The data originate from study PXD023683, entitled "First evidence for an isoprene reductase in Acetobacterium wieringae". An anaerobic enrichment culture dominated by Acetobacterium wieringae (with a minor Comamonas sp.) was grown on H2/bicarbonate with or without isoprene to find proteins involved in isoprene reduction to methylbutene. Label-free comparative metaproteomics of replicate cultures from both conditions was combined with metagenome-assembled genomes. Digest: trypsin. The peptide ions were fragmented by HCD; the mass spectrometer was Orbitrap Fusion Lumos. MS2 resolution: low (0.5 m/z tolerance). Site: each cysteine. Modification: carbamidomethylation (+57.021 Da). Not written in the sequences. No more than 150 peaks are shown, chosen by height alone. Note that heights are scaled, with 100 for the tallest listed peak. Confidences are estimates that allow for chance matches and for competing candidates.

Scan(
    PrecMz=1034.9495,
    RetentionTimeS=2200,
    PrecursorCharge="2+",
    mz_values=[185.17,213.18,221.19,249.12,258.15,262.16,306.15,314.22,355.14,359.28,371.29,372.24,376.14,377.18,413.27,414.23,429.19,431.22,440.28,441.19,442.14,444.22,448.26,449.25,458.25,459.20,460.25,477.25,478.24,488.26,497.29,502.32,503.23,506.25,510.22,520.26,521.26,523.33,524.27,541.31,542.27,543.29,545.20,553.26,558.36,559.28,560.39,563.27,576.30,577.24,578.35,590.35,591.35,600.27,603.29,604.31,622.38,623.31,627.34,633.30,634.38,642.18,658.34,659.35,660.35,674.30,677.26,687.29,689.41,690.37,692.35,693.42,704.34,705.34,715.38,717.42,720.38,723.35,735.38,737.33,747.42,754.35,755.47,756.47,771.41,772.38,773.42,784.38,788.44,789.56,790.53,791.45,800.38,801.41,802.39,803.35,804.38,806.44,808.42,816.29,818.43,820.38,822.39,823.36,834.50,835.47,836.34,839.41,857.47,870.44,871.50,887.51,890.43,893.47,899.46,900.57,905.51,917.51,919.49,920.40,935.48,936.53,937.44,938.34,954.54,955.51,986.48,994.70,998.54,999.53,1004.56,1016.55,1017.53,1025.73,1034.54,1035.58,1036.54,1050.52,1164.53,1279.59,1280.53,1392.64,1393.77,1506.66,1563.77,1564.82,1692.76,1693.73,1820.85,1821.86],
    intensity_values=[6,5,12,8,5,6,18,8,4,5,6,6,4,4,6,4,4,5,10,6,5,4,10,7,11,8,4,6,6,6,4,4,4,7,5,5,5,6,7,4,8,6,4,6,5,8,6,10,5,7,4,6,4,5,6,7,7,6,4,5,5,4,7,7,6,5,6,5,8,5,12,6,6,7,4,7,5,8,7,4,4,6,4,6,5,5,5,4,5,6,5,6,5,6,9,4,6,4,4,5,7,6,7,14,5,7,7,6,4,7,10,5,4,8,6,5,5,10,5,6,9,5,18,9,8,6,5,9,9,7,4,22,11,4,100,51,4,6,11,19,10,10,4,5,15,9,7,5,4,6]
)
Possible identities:
1. TFGAEGNLDNINMEDWDK (confidence 99%)
Mods: none
Formula: C88H129N23O33S
Calculated monoisotopic mass: 2067.8844 Da
Precursor mass error: +0.0 ppm
Matched intensity: 26%
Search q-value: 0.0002
Observed mass: 2067.884 Da
Explained peaks:
y2 +DK	262.16
y3 +W	448.26
y5 +ED	692.35
y6 +M	823.36
y7 +N	937.44
y8 +I	1050.52
y9 +N	1164.53
y10 +D	1279.59
y11 +L	1392.64
y13 +GN	1563.77
y14 +E	1692.76
y16 +GA	1820.85
b2 +TF	249.12
b3 +G	306.15
b4 +A	377.18
b5 +E	506.25
b7 +GN	677.26
b9 +LD	905.51
y3-17	431.22
y5-18	674.30
y7-17	920.40
b4-18	359.28
b5-18	488.26
b8-17	773.42
b9-18	887.51
a2	221.19
a5	478.24
y4 or b6	563.27
y5 isotope	693.42
y7 isotope	938.34
y10 isotope	1280.53
y11 isotope	1393.77
y13 isotope	1564.82
y14 isotope	1693.73
y16 isotope	1821.86